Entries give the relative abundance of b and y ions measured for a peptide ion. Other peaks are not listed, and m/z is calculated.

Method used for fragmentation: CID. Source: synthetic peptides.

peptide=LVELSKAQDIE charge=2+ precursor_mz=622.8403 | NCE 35
213.16	290	b2+
261.14	140	y2+
342.20	290	b3+
376.17	120	y3+
395.70	20	y7++
435.26	20	b8++
455.29	210	b4+
492.77	420	b9++
504.23	140	y4+
516.76	240	y9++
542.32	200	b5+
549.31	999	b10++
566.30	60	y10++
575.27	160	y5+
670.41	150	b6+
703.36	240	y6+
741.45	120	b7+
790.39	470	y7+
869.51	370	b8+
903.48	310	y8+
984.54	519	b9+
1032.52	639	y9+
1097.62	380	b10+

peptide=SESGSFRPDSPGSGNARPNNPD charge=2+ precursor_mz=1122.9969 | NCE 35
556.24	10	y5+
747.83	90	y15++
751.34	70	b7+
783.37	20	y7+
845.38	60	b17++
893.91	20	b18++
899.42	20	y17++
942.93	20	y18++
950.93	70	b19++
954.44	20	y9+
963.42	999	b9+
1007.95	100	b20++
1014.96	280	y20++
1041.47	20	y10+
1050.45	40	b10+
1056.48	90	b21++
1079.48	20	y21++
1098.49	70	y11+
1195.55	90	y12+
1204.52	20	b12+
1282.58	749	y13+
1494.66	70	y15+

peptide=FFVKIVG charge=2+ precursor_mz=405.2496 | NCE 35
175.11	30	y2+
295.14	470	b2+
367.73	280	b6++
394.21	50	b3+
416.29	90	y4+
515.36	999	y5+
522.31	20	b4+
635.39	70	b5+
662.42	70	y6+
734.46	80	b6+

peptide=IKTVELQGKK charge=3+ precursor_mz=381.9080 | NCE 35
147.11	60	y1+
172.12	10	b3++
221.65	20	b4++
230.65	20	y4++
242.19	160	b2+
275.21	20	y2+
286.18	30	b5++
287.19	170	y5++
332.23	180	y3+
342.72	90	b6++
343.23	80	b3+
351.71	100	y6++
401.25	120	y7++
406.75	10	b7++
435.26	50	b8++
442.30	100	b4+
451.77	999	y8++
460.29	230	y4+
499.31	120	b9++
515.82	410	y9++
571.34	110	b5+
573.37	70	y5+
684.43	40	b6+
702.41	110	y6+
902.53	10	y8+

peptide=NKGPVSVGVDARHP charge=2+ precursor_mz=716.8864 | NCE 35
243.15	50	b2+
253.13	20	y2+
300.17	10	b3+
341.70	10	b7++
409.23	20	y3+
469.25	50	y9++
480.27	270	y4+
496.29	20	b5+
567.31	50	y11++
583.32	80	b6+
590.83	40	b12++
595.29	200	y5+
595.82	130	y12++
659.35	779	b13++
659.86	999	y13++
682.39	60	b7+
694.36	130	y6+
751.38	190	y7+
850.45	40	y8+
937.48	120	y9+
953.51	280	b10+
1036.55	30	y10+
1133.61	90	y11+
1180.64	60	b12+
1190.63	180	y12+
1317.70	20	b13+

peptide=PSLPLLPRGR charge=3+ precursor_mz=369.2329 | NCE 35
185.09	70	b2+
298.18	30	b3+
356.23	10	y6++
404.76	659	y7++
461.30	559	y8++
485.29	20	y4+
504.82	999	y9++

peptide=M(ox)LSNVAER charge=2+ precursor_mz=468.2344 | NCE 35
175.12	155	y1+
261.13	344	b2+
304.16	172	y2+
338.17	69	y6++
348.16	52	b3+
375.20	362	y3+
394.72	17	y7++
462.20	69	b4+
474.27	86	y4+
561.27	155	b5+
588.31	241	y5+
632.31	52	b6+
675.34	999	y6+
761.35	52	b7+
788.43	69	y7+

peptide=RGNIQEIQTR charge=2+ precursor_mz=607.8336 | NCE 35
175.12	61	y1+
276.17	61	y2+
328.17	61	b3+
387.71	61	y6++
404.23	61	y3+
441.26	121	b4+
517.31	848	y4+
569.32	272	b5+
646.35	91	y5+
698.36	999	b6+
774.41	182	y6+
811.44	454	b7+
887.49	121	y7+
939.50	394	b8+
1001.54	121	y8+
1040.55	212	b9+
1058.56	394	y9+

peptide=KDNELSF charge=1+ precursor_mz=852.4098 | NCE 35
244.13	90	b2+
253.12	10	y2+
358.17	70	b3+
366.20	40	y3+
487.21	210	b4+
495.24	20	y4+
600.30	999	b5+
609.29	70	y5+
687.33	969	b6+
724.31	10	y6+

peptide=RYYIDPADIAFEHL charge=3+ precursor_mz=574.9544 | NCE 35
242.12	20	b3++
269.16	60	y2+
273.14	10	y4++
298.66	20	b4++
308.66	20	y5++
320.17	10	b2+
356.18	30	b5++
365.20	110	y6++
398.20	120	y3+
404.70	220	b6++
422.71	70	y7++
440.22	300	b7++
458.23	60	y8++
483.24	140	b3+
497.74	480	b8++
506.76	330	y9++
545.27	919	y4+
554.28	889	b9++
564.27	50	y10++
589.80	999	b10++
596.32	80	b4+
616.31	839	y5+
620.81	60	y11++
663.33	250	b11++
702.35	20	y12++
711.35	310	b5+
727.85	150	b12++
729.39	220	y6+
783.88	40	y13++
796.38	549	b13++
808.40	20	b6+
844.42	260	y7+
879.44	60	b7+
915.46	20	y8+
994.46	430	b8+
1012.51	20	y9+
1178.58	10	b10+

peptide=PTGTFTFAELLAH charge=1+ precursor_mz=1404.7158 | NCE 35
453.28	20	y4+
504.25	30	b5+
582.32	60	y5+
605.29	90	b6+
653.36	70	y6+
752.36	60	b7+
800.43	80	y7+
823.40	170	b8+
901.48	120	y8+
952.44	250	b9+
1048.55	160	y9+
1065.53	859	b10+
1149.59	20	y10+
1178.61	679	b11+
1206.62	110	y11+
1249.65	999	b12+
1307.66	30	y12+

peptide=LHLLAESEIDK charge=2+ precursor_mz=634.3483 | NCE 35
251.15	460	b2+
262.14	30	y2+
364.23	400	b3+
375.22	30	y3+
477.32	120	b4+
504.27	20	y4+
548.36	110	b5+
577.81	350	y10++
591.30	100	y5+
677.40	90	b6+
720.34	150	y6+
764.43	20	b7+
791.38	370	y7+
893.47	30	b8+
904.46	559	y8+
1006.56	70	b9+
1017.55	999	y9+
1121.58	60	b10+

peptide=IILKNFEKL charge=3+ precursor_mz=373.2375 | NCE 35
227.18	80	b2+
389.73	20	y6++
446.27	999	y7++
502.81	140	y8++

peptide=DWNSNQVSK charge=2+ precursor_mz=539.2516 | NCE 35
234.14	150	y2+
302.11	420	b2+
333.21	70	y3+
388.70	30	y7++
416.16	80	b3+
461.27	50	y4+
481.74	70	y8++
503.19	100	b4+
575.31	130	y5+
617.23	20	b5+
662.35	360	y6+
745.29	60	b6+
776.39	999	y7+
844.36	170	b7+
931.39	70	b8+